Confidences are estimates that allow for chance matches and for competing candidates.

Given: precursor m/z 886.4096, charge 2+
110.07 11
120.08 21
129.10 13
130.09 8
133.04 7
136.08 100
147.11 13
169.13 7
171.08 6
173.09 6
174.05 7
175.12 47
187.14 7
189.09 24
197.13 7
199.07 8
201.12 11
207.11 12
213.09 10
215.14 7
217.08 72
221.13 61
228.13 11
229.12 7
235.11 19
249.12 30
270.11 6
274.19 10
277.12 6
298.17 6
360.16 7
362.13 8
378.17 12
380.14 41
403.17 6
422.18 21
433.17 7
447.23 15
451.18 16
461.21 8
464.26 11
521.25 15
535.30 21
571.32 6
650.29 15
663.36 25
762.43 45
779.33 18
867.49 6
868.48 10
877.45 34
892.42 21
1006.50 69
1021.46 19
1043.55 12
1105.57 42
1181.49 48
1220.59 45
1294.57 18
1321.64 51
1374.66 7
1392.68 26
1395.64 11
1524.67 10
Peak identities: {"136.08": "immonium Y", "217.08": "b2", "1006.50": "y8", "1321.64": "y11", "175.12": "y1", "762.43": "y6", "1220.59": "y10", "1105.57": "y9", "380.14": "b3", "877.45": "y7", "1392.68": "y12", "663.36": "y5", "189.09": "a2", "535.30": "y4", "235.11": "int(YA)", "451.18": "b4", "447.23": "y3-NH3", "207.11": "int(YA-CO)", "464.26": "y3", "201.12": "int(VE-CO)", "228.13": "int(VQ)", "274.19": "y2", "199.07": "b2-H2O", "362.13": "b3-H2O", "229.12": "int(VE)", "1374.66": "y12-H2O", "433.17": "b4-H2O", "173.09": "int(AT)"}
Match: SEYATDVEDVQAW[Trp->Kynurenin]VR
Reliability: probable
Modifications: oxidation to kynurenine on W13
Calculated monoisotopic mass: 1770.8061 Da
Precursor mass error: -0.8 ppm
Matched intensity: 61%
Bond coverage: 13 of 14
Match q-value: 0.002
Observed mass: 1770.805 Da
Residues the ladder does not order: S1-E2

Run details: Species in the dataset: Spodoptera frugiperda and Trichoplusia ni. Sample conditions: strain: Sf21; material: cells; extract: tryptic peptides, high pH reversed-phase prefractionated; method: MaxQuant Andromeda peak list, HCD FTMS. Enzymatic digestion was performed using trypsin. The software merged each recognised isotope cluster into one peak at charge 1.